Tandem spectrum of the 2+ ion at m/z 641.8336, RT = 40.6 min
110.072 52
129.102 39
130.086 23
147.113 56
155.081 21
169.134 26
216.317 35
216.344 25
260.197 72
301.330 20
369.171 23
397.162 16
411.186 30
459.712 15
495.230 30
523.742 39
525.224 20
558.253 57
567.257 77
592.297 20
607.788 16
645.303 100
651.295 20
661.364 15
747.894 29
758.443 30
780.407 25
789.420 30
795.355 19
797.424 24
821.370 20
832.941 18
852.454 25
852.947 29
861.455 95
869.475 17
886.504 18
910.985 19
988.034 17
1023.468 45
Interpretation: VCGHQGNVLDIK
Est. probability: 99%
Other contenders: nothing close
Mods: none
Source protein: Coronin-2B (Coro2b, Q8BH44)
Protein's organism: Mus musculus
Precursor neutral mass: 1281.653 Da
Peak annotations: 260.197 -> y2 | 147.113 -> y1 | 110.072 -> Imm-H | 1023.468 -> b10 | 129.102 -> y1-H2O | 758.443 -> y7 | 130.086 -> y1-NH3 | 369.171 -> a4 | 592.297 -> y11++ | 525.224 -> b5 | 795.355 -> b8 | 886.504 -> y8 | 869.475 -> y8-NH3 | 397.162 -> b4

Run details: Species of origin: Mus musculus. Label-free total protein approach proteomics comparing young (1 month) and aged (22 month) mouse brains. Hippocampus, frontal cortex and cerebellum from five animals per age group were analysed to assess age-related changes in energy metabolism and neurotransmission proteins. The sample: strain: C57BL/10J; extract: SDS lysate, MED FASP LysC and trypsin digest. Protein digestion was performed with trypsin. Instrument: Q Exactive HF; fragmentation: HCD.